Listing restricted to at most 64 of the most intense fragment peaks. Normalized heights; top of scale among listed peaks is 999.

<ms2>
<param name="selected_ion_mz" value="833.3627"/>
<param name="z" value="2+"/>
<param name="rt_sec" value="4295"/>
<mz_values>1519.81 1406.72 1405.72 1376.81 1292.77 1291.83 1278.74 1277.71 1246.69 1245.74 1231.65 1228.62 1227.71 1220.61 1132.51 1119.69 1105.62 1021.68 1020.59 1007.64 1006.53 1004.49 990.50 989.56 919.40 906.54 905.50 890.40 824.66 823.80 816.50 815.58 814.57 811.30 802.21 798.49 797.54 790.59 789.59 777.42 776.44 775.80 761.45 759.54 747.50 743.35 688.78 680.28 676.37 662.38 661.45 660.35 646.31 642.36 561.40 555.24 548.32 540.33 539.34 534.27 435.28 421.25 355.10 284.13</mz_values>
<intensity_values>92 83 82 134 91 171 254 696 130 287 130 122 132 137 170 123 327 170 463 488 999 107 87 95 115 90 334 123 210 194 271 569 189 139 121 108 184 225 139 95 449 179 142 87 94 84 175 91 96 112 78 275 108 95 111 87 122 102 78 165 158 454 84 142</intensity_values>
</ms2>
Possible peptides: unknown

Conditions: Organism(s): Homo sapiens. Experimental condition: material: carotid atherosclerotic plaque tissue; clinical group: carotid atherosclerosis; method: SDS-PAGE in-gel tryptic digest, label-free LC-MS/MS; fraction: gel band 1. Proteolytic enzyme: trypsin. Fragmentation technique: CID. Low-resolution MS/MS; allow 0.5 m/z on fragment masses.